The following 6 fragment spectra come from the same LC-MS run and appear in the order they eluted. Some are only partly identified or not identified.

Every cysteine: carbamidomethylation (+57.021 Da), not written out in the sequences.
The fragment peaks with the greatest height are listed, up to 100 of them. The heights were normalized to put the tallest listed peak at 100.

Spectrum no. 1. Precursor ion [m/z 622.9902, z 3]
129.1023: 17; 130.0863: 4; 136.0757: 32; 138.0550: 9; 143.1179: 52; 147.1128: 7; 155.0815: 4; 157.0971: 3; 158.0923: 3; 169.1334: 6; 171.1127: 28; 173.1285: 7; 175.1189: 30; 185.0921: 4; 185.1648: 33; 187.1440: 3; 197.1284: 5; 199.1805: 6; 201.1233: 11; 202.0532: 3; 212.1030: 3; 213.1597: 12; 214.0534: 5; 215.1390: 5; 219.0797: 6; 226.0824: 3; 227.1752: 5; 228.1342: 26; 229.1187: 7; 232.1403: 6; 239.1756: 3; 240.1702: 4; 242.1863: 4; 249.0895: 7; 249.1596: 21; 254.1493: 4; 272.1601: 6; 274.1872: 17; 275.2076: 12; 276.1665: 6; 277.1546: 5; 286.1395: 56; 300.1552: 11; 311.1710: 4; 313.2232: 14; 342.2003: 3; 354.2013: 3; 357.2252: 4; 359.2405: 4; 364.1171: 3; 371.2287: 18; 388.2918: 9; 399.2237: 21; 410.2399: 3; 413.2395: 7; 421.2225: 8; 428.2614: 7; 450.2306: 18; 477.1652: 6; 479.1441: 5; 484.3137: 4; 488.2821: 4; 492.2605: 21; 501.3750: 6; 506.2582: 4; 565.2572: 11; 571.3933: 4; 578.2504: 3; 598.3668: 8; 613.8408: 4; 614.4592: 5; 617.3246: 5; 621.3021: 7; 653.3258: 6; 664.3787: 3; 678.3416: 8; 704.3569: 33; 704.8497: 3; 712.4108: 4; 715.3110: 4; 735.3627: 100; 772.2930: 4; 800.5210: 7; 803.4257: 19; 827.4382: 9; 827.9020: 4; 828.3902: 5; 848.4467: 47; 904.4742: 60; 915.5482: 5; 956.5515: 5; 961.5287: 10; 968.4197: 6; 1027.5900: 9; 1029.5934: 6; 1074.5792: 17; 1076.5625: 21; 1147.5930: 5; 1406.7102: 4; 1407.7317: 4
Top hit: LVTM[+15.9949]DDFNN[+0.9840]GELIIKK, probability 0.90
Monoisotopic mass: 1865.9445 Da; Intensity explained: 11%; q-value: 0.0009
Labelled peaks:
129.1023: y1-18
130.0863: y1-17
147.1128: y1
185.1648: a2
213.1597: b2
275.2076: y2
388.2918: y3
501.3750: y4
614.4592: y5
800.5210: y7
827.9020: y14(2+)
915.5482: y8
1029.5934: y9
1406.7102: y12

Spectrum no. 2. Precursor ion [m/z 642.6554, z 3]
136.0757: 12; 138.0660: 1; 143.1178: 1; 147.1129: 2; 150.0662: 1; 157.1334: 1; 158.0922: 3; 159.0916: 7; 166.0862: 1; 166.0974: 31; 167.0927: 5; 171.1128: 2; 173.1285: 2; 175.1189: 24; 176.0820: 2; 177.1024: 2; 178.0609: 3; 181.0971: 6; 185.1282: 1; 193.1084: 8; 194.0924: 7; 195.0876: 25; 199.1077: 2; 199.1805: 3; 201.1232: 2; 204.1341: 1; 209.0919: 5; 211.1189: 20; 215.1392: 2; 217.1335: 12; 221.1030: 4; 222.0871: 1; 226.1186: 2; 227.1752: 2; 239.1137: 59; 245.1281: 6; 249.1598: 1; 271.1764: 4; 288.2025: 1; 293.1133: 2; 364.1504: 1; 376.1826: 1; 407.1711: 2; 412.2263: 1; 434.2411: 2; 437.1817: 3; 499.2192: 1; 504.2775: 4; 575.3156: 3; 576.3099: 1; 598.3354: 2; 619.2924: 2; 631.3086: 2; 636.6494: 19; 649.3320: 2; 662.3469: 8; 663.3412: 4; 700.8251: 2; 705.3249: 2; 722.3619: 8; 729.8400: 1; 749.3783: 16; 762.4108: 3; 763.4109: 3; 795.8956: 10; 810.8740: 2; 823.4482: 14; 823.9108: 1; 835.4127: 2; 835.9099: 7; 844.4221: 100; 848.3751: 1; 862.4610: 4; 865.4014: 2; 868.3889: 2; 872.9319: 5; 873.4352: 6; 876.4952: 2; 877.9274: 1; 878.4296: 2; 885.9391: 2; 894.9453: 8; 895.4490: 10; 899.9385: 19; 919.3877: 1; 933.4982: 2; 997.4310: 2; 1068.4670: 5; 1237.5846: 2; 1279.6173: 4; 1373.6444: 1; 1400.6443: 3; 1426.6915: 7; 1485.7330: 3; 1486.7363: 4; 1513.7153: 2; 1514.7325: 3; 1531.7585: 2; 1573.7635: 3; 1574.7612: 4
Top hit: HTPFFN[-17.0265]GYRPQFYIR, probability 0.70
Labelled peaks:
136.0757: immonium Y
158.0922: y1-17
171.1128: TP-28 internal
175.1189: y1
181.0971: TP-18 internal
199.1077: TP internal
211.1189: a2
217.1335: PF-28 internal
221.1030: b2-18
226.1186: PQ internal
239.1137: b2
245.1281: PF internal
271.1764: y2-17
288.2025: y2
412.2263: y6(2+)
434.2411: y3-17
598.3354: y4
636.6494: precursor-18(3+)
649.3320: PQFYI internal
722.3619: y11(2+)
729.8400: b12-17(2+)
795.8956: y12(2+)
810.8740: b13-18(2+)
823.4482: y6
835.9099: y13-17(2+)
844.4221: y13(2+)
885.9391: y14-18(2+)
894.9453: y14(2+)
895.4490: y14(2+) iso1
1279.6173: y10-17
1426.6915: y11-17
1573.7635: y12-17
1574.7612: y12-17 iso1

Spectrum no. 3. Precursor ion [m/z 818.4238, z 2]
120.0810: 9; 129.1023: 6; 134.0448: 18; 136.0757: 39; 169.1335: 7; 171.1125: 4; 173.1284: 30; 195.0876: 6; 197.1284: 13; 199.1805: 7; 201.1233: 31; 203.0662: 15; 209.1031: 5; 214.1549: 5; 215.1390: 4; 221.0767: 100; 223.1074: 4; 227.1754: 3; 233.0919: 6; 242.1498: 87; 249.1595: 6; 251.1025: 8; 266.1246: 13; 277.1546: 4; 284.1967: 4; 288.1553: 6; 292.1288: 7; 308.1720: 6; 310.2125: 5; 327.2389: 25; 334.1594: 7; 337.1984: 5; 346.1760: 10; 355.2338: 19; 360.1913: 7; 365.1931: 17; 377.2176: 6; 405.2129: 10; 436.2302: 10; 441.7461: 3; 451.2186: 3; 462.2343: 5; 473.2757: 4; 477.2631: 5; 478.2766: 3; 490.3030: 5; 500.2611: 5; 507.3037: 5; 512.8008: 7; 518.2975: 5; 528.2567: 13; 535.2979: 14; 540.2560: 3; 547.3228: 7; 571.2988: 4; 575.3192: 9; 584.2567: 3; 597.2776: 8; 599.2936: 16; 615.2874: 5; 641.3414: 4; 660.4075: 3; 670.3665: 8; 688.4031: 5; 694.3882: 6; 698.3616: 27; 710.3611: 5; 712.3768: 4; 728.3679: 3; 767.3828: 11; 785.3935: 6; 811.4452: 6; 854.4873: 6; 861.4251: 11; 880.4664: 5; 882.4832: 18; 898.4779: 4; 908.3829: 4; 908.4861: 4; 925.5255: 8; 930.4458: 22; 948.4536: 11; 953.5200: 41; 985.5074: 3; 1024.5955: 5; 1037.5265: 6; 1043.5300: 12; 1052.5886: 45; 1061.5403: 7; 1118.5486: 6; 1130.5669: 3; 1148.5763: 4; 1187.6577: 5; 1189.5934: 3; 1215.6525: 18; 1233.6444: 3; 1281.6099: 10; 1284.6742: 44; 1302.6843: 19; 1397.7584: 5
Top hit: AGLIYGIGHAVYSISD, probability 0.99
Monoisotopic mass: 1634.8304 Da; Intensity explained: 67%; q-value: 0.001
Labelled peaks:
134.0448: y1
136.0757: immonium Y
171.1125: GL internal
173.1284: SI-28 internal
195.0876: GH internal
199.1805: LI-28 internal
201.1233: SI internal
203.0662: y2-18
209.1031: HA internal
214.1549: a3
221.0767: y2
223.1074: YS-28 internal
227.1754: LI internal
233.0919: YS-18 internal
242.1498: b3
249.1595: IY-28 internal
251.1025: YS internal
266.1246: GHA internal
277.1546: IY internal
284.1967: GLI internal
288.1553: SIS internal
308.1720: IGH internal
327.2389: a4
334.1594: y3
355.2338: b4
365.1931: GIGH internal
441.7461: b9(2+)
451.2186: YSIS internal
477.2631: b10(2+)
490.3030: a5
518.2975: b5
547.3228: a6
575.3192: b6
584.2567: y5
660.4075: a7
688.4031: b7
854.4873: a9
882.4832: b9
925.5255: a10
953.5200: b10
1024.5955: a11
1052.5886: b11
1118.5486: y11
1187.6577: a12
1215.6525: b12
1281.6099: y12
1284.6742: b13-18
1302.6843: b13
1397.7584: b14-18

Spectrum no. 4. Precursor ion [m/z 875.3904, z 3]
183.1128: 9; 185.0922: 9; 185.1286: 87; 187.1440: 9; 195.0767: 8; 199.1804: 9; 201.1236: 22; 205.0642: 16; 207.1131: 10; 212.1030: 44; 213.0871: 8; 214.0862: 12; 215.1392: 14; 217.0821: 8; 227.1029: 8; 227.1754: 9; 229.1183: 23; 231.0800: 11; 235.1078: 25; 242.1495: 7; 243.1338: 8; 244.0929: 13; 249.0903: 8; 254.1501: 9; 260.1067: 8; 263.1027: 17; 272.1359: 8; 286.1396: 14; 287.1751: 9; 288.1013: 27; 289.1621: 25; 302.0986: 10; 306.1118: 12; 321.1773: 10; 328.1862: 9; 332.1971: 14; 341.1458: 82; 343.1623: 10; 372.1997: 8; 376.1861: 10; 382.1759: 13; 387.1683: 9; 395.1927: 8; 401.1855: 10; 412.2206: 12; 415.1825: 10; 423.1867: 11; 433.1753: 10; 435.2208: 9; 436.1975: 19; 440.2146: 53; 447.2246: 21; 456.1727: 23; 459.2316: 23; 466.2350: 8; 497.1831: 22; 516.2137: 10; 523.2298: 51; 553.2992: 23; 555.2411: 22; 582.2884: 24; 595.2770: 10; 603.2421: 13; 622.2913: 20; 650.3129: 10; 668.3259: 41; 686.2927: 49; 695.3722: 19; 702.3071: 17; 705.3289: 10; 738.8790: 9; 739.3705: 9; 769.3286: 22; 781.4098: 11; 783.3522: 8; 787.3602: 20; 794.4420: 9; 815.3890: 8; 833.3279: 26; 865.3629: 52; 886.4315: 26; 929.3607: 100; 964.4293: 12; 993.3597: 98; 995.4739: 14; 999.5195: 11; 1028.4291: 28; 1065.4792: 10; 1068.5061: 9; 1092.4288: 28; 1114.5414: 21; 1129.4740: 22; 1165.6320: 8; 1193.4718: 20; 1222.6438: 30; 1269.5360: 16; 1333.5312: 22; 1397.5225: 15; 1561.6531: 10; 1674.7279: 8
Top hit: AIFDPNEVLDLGM[+15.9949]TVCM[+31.9898]YSMNR, probability 0.65; alternatively AIFDPNEVLDLGM[+15.9949]TVCMYSM[+31.9898]NR, probability 0.20
The site of the modification is ambiguous.
Labelled peaks, taking the likeliest candidate:
185.1286: b2
272.1359: y2-17
286.1396: DLG internal
288.1013: GM[+15.9949]T-18 internal
289.1621: y2
306.1118: GM[+15.9949]T internal
328.1862: VLD internal
332.1971: b3
341.1458: PNE internal
343.1623: NEV internal
376.1861: IFD internal
433.1753: DLGM[+15.9949] internal
440.2146: PNEV internal
447.2246: b4
456.1727: DPNE internal
497.1831: y7(2+)
553.2992: PNEVL internal
668.3259: PNEVLD internal
787.3602: b7
833.3279: y6
886.4315: b8
993.3597: y7
999.5195: b9
1092.4288: y8
1114.5414: b10
1193.4718: y9
1333.5312: y11-64
1397.5225: y11
1561.6531: y13-64
1674.7279: y14-64

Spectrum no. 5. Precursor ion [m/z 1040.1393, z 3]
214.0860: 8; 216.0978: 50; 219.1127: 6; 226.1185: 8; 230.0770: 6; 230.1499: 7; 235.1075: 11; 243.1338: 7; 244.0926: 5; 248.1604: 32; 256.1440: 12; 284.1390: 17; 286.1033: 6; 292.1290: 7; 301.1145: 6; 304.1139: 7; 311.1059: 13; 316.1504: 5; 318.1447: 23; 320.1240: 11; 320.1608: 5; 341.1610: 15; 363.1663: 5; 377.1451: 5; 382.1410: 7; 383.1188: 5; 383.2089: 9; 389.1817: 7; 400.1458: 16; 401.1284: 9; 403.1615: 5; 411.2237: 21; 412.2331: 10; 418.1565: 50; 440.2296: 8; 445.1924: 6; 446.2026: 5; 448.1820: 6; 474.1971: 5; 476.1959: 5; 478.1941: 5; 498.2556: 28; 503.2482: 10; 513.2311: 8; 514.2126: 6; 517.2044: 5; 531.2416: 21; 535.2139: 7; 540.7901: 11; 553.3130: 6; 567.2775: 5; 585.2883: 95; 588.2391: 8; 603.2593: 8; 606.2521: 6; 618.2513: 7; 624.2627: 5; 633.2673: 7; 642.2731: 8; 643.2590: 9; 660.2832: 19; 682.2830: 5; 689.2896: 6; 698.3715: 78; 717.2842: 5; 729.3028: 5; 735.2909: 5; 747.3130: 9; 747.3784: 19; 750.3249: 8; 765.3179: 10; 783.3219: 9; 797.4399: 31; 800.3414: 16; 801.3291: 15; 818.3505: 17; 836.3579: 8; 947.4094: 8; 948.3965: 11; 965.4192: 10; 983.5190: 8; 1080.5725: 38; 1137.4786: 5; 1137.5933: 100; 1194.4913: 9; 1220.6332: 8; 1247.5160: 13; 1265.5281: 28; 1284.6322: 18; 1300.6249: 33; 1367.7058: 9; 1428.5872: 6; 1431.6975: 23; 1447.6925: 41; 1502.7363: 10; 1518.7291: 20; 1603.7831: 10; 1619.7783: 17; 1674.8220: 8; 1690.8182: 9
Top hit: NTSDIESAFGDGAYATAFM[+31.9898]GPWVISSYTK, probability 0.90
Monoisotopic mass: 3117.3913 Da; Intensity explained: 77%; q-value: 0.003
Labelled peaks:
216.0978: b2
219.1127: AF internal
230.0770: GDG internal
230.1499: y2-18
235.1075: AY internal
243.1338: IE internal
244.0926: DGA internal
248.1604: y2
284.1390: y5-18(2+)
286.1033: b3-17
292.1290: GAY internal
301.1145: GDGA internal
304.1139: TSD internal
311.1059: FM[+31.9898] internal
316.1504: SDI internal
320.1240: FGD internal
320.1608: TAF internal
341.1610: GPW internal
363.1663: SAFG internal
377.1451: FGDG internal
382.1410: AFM[+31.9898] internal
383.2089: PWV internal
400.1458: b4-18
401.1284: b4-17
411.2237: y3
418.1565: b4
440.2296: GPWV internal
445.1924: SDIE internal
498.2556: y4
503.2482: a5
513.2311: b5-18
514.2126: b5-17
531.2416: b5
540.7901: y9(2+)
567.2775: y5-18
585.2883: y5
642.2731: b6-18
643.2590: b6-17
660.2832: b6
698.3715: y6
729.3028: b7-18
747.3130: b7
797.4399: y7
800.3414: b8-18
801.3291: b8-17
818.3505: b8
947.4094: b9-18
948.3965: b9-17
965.4192: b9
983.5190: y8
1080.5725: y9
1137.4786: b11
1137.5933: y10
1194.4913: b12
1247.5160: b13-18
1265.5281: b13
1300.6249: y11
1428.5872: b14
1447.6925: y12
1518.7291: y13
1619.7783: y14
1690.8182: y15

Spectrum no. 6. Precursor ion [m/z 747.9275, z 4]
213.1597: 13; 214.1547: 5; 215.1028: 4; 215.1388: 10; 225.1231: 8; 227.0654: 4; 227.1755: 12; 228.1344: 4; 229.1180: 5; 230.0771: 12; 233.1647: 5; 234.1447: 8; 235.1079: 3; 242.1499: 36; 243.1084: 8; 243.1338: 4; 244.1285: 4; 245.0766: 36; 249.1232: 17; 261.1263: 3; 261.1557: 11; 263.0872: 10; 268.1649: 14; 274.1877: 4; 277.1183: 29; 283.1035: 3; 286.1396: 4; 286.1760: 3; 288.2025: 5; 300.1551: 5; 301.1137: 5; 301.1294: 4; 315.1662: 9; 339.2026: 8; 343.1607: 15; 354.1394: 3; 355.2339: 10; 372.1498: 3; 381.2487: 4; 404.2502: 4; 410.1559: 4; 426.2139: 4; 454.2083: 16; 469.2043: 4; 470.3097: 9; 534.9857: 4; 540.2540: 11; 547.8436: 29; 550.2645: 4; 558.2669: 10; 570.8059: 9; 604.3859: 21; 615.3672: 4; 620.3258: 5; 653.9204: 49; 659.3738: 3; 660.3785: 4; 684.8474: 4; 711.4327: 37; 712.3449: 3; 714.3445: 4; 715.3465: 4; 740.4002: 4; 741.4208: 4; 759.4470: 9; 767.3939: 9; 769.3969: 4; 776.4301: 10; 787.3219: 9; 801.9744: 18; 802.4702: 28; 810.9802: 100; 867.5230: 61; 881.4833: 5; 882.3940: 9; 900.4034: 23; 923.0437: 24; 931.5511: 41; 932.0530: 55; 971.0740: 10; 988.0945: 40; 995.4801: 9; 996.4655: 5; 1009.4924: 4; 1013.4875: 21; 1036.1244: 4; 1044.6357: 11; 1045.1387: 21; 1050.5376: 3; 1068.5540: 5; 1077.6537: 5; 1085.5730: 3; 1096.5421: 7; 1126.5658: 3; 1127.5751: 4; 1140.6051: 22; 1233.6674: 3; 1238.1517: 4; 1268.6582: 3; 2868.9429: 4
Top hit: ADGGASVDNLLLQIQADVLGLAVQRPVVR isolated at M+1, probability 0.99
Monoisotopic mass: 2986.6564 Da; Intensity explained: 65%; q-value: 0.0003
Labelled peaks:
213.1597: VL internal
214.1547: LQ-28 internal
215.1028: VD internal
227.1755: LL internal
228.1344: NL internal
230.0771: DN internal
242.1499: LQ internal
274.1877: y2
283.1035: b4-18
286.1396: ADV internal
301.1137: b4
315.1662: GASV internal
343.1607: DNL internal
354.1394: b5-18
355.2339: LLQ internal
372.1498: b5
470.3097: y4
547.8436: y10(2+)
604.3859: y11(2+)
653.9204: y12(2+)
711.4327: y13(2+)
787.3219: b9
801.9744: y15-18(2+)
802.4702: y15-17(2+)
810.9802: y15(2+)
867.5230: y16(2+)
882.3940: b10-18
900.4034: b10
923.0437: y17-17(2+)
931.5511: y17(2+)
932.0530: y17(2+) iso1
988.0945: y18(2+)
995.4801: b11-18
996.4655: b11-17
1013.4875: b11
1036.1244: y19-17(2+)
1044.6357: y19(2+)
1045.1387: y19(2+) iso1
1077.6537: y10-17
1126.5658: b12
1127.5751: b12 iso1

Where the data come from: A cellulose-degrading, methane-producing microbial consortium (SEM1b) enriched from a biogas reactor was grown on spruce cellulose and sampled over its life cycle at eight time points in triplicate flasks. Metaproteomics, with metatranscriptomics and metabolomics, was used to estimate absolute protein and RNA levels and protein-to-RNA ratios per population over time. Sample conditions: organism: SEM1b microbial consortium (Ruminiclostridium thermocellum, Coprothermobacter proteolyticus, Methanothermobacter thermautotrophicus and others); material: cells from culture; medium: spruce cellulose medium; time: 23 h. Protease for the digest: trypsin. Note that the data were acquired on Q Exactive with HCD fragmentation.